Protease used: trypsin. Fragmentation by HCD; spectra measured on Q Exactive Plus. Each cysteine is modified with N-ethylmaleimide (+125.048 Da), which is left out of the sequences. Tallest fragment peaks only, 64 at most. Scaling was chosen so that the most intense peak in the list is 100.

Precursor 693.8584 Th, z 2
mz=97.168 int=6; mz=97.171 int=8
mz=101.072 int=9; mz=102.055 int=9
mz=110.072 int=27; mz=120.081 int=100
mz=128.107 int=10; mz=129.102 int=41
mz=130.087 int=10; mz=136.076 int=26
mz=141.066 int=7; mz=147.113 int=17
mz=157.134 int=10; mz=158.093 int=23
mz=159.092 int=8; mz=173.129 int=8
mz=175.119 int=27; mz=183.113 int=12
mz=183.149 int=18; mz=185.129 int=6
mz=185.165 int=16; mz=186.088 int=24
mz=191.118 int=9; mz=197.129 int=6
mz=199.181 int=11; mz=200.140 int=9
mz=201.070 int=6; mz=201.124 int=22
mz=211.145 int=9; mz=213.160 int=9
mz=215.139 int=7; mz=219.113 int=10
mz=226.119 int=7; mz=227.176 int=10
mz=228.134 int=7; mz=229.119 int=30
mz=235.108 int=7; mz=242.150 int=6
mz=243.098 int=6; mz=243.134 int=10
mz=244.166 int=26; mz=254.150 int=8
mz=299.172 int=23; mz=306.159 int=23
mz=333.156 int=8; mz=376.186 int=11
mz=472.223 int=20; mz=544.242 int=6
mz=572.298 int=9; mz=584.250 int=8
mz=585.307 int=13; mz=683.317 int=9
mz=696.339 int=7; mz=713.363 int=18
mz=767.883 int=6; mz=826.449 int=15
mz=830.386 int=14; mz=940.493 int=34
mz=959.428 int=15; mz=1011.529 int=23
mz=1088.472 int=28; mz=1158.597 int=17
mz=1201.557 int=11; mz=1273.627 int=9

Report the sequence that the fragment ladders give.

With m/z 693.8584 and charge 2+, the precursor has a neutral mass of 1385.702 Da.

y series, C-terminal end first, starting from the mass of water plus a proton (19.018):
y1 147.113: +128.095 = K
y2 244.166: +97.053 = P
y3 472.223: +228.057 = C(+125.05)
y4 585.307: +113.084 = L/I
y5 713.363: +128.056 = Q
y6 826.449: +113.086 = L/I
y7 940.493: +114.044 = N
y8 1011.529: +71.036 = A
y9 1158.597: +147.068 = F
y10 1273.627: +115.030 = D
The last y ion falls 113.08 short of MH+, which corresponds to L/I

b ladder, starting at 1.007 for a proton, read from the N-terminus:
b2 229.119: +228.112 = a gap that may be D + L/I, or E + V, or M + P (this step gives no order)
b3 376.186: +147.067 = F

The matching sequence is LDFANLQLCPK, which has a calculated mass of 1385.701 Da. The mass differences alone cannot distinguish L from I.

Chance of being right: 0.99
Identified fragments: 101.072 [immonium Q]; 120.081 [immonium F]; 129.102 [y1-H2O]; 130.087 [y1-NH3]; 147.113 [y1]; 201.124 [a2]; 229.119 [b2]; 244.166 [y2]; 299.172 [internal ANL]; 333.156 [internal FAN]; 376.186 [b3]; 472.223 [y3]; 544.242 [b5-NH3]; 585.307 [y4]; 696.339 [y5-NH3]; 713.363 [y5]; 826.449 [y6]; 940.493 [y7]; 1011.529 [y8]; 1158.597 [y9]; 1273.627 [y10]